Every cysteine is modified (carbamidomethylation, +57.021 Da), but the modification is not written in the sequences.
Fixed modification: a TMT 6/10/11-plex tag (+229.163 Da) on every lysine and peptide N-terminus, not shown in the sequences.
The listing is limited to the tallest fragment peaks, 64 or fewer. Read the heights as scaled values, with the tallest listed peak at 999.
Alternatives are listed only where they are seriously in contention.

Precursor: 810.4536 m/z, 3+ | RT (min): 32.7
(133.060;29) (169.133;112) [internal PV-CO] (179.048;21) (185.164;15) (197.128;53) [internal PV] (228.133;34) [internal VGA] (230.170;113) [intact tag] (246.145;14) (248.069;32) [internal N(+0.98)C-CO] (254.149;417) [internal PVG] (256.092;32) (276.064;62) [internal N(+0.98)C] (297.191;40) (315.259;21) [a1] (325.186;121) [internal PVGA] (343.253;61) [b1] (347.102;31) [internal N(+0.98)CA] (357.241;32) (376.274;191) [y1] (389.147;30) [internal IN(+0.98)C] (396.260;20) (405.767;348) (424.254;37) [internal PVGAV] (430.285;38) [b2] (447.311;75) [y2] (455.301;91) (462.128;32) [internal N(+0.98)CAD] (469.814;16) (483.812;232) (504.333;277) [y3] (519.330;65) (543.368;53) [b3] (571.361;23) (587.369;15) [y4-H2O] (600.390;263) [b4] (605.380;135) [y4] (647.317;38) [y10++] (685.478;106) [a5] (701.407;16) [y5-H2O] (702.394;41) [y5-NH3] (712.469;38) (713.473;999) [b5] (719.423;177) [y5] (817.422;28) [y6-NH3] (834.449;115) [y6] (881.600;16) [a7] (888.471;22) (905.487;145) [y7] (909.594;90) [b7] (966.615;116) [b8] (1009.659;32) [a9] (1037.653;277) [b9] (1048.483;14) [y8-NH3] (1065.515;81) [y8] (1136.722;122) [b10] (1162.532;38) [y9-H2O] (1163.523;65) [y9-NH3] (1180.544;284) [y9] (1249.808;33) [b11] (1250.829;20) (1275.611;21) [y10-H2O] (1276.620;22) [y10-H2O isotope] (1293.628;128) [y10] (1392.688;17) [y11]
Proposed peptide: ISLGLPVGAVIN(+0.98)CADNTGAK
Match probability: 99%
PTMs: deamidation on N12
Chemical formula: C100[13C]8H183N25[15N]2O33S
Calculated monoisotopic mass: 2428.3401 Da
Explained intensity: 83%
Bonds covered: 18 of 19
Protein: Large ribosomal subunit protein uL14 (RPL23, A0A8V0ZNU5)
Location: 16-35
Measured neutral mass: 2428.339 Da

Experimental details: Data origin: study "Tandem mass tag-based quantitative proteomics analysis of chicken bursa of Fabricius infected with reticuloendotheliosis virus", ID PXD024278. The biological source of the sample is Gallus gallus. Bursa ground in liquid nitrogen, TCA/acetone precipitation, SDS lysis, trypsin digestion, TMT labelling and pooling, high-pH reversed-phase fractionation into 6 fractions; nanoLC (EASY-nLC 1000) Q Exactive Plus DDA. Recorded for this sample: strain: specific-pathogen-free chicken; material: bursa of Fabricius; fraction: 5. Proteolytic enzyme: trypsin. Fragment spectra were generated by HCD and measured on Q Exactive Plus.